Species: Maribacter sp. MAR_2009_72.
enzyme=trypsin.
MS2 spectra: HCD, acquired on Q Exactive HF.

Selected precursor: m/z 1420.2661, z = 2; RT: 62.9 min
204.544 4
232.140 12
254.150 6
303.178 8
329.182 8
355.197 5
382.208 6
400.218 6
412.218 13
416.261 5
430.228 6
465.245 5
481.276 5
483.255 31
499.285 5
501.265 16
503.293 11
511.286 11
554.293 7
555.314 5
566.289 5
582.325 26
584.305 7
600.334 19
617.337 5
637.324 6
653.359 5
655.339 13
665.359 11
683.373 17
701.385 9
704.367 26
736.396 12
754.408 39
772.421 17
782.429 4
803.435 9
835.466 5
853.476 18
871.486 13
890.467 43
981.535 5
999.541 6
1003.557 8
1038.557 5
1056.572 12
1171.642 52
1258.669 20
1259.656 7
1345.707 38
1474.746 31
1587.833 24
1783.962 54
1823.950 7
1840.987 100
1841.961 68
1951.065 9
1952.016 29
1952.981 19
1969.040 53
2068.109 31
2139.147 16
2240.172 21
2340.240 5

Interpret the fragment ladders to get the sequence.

With m/z 1420.2661 and charge 2+, the precursor has a neutral mass of 2838.518 Da.

y ladder, starting at 19.018 for water plus a proton, read from the C-terminus:
y2 232.140: +213.122 = a gap that fits G + R, or N + V (order open)
y3 303.178: +71.038 = A
y4 416.261: +113.083 = L/I
y5 503.293: +87.032 = S
y6 617.337: +114.044 = N
y7 704.367: +87.030 = S
y8 803.435: +99.068 = V
y9 890.467: +87.032 = S
y10 1003.557: +113.090 = L/I
y12 1171.642: +168.085 = a gap that fits A + P (order open)
y13 1258.669: +87.027 = S
y14 1345.707: +87.038 = S
y15 1474.746: +129.039 = E
y16 1587.833: +113.087 = L/I
y18 1783.962: +196.129 = a gap that fits P + V (order open)
y19 1840.987: +57.025 = G
y20 1969.040: +128.053 = Q
y21 2068.109: +99.069 = V
y22 2139.147: +71.038 = A
Going from the last y ion to the whole peptide (MH+): 700.38 = an open gap

Here is the b series, read from the N-terminus and starting from a proton (1.007):
b? 430.228: +429.221 = an open gap
b? 501.265: +71.037 = A
b? 600.334: +99.069 = V
b? 701.385: +101.051 = T
b? 772.421: +71.036 = A
b? 871.486: +99.065 = V
b? 999.541: +128.055 = Q
b? 1056.572: +57.031 = G

That gives <gap 429.221>AVTAVQG<gap 196.129>LESS<gap 168.085>LSVSNSLA<gap 213.122>; these steps do not settle the rest. L = Leu or Ile.

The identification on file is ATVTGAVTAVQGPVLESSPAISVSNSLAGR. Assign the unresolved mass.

ATVTG weighs 429.222, for the gap of 429.221.
PV weighs 196.121, for the gap of 196.129.
PA weighs 168.090, for the gap of 168.085.
GR weighs 213.123, for the gap of 213.122.
The whole peptide comes to 2838.509 Da, against 2838.518 measured.

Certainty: 0.99
Marked peaks: y(2) 232.140 | b(3)-H2O 254.150 | y(3) 303.178 | int(VTGA) 329.182 | b(4)-H2O 355.197 | int(VQGP) 382.208 | int(TAVQ) 400.218 | b(5)-H2O 412.218 | y(4) 416.261 | b(5) 430.228 | b(6)-H2O 483.255 | b(6) 501.265 | y(5) 503.293 | int(PAISVS) 555.314 | b(7)-H2O 582.325 | b(7) 600.334 | y(6) 617.337 | b(8)-H2O 683.373 | b(8) 701.385 | y(7) 704.367 | b(9)-H2O 754.408 | b(9) 772.421 | y(8) 803.435 | b(10)-H2O 853.476 | b(10) 871.486 | y(9) 890.467 | b(11)-H2O 981.535 | b(11) 999.541 | y(10) 1003.557 | b(12)-H2O 1038.557 | b(12) 1056.572 | y(12) 1171.642 | y(13) 1258.669 | y(14) 1345.707 | y(15) 1474.746 | y(16) 1587.833 | y(18) 1783.962 | y(19)-NH3 1823.950 | y(19) 1840.987 | y(20)-NH3 1952.016 | y(20) 1969.040 | y(21) 2068.109 | y(22) 2139.147 | y(23) 2240.172